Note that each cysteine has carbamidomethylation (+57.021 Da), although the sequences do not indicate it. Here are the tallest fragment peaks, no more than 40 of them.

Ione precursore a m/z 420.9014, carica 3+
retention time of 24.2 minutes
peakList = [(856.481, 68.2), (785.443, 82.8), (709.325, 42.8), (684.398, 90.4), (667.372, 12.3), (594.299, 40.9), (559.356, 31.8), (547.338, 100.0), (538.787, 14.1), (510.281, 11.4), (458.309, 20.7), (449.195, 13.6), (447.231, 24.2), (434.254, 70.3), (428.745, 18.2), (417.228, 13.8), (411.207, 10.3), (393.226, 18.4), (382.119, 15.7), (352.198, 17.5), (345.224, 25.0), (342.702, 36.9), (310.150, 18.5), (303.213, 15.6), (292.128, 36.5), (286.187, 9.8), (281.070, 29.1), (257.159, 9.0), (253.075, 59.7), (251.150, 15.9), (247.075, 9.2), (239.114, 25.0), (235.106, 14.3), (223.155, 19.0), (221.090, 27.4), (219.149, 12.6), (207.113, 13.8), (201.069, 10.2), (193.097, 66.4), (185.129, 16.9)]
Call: IAGYATHIMKR
Posterior probability: 0.99
Alternative assignments: -
PTMs: none; Molecular formula: C56H93N17O14S; Monoisotopic mass: 1259.6809 Da; Mass error: +1.2 ppm; Bonds covered: 8 of 10; Protein: Putative 40S ribosomal protein S17 (LMXM_28_2555, E9B078); Organism: Leishmania mexicana; Observed mass: 1259.682 Da; Stretches of unproven order: I1-A2, K10-R11
Fragment assignments:
ion	m/z
y2	303.213
y3	434.254
y4	547.338
y5	684.398
y5²⁺	342.702
y6	785.443
y6²⁺	393.226
y7	856.481
y7²⁺	428.745
y8²⁺	510.281
y9²⁺	538.787
b2	185.129
y2-NH3	286.187
y3-NH3	417.228
y5-NH3	667.372
internal GY-CO	193.097
internal YA-CO	207.113
internal GY	221.090
internal HI-CO	223.155
internal YA	235.106
internal TH	239.114
internal HI	251.150
internal AGY	292.128
internal ATH	310.150
internal THI	352.198

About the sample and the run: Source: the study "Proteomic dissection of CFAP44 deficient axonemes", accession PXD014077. Species of origin: Leishmania mexicana MHOM/GT/2001/U1103. Recorded for this sample: strain: MHOM/GT/2001/U1103 Cas9 T7; material: flagellar skeletons (axonemes) of promastigotes; genotype: parental (Cas9 T7); extract: detergent- and salt-insoluble flagellar skeleton fraction. Digest: trypsin. Fragmentation was carried out by HCD, with Q Exactive as the instrument.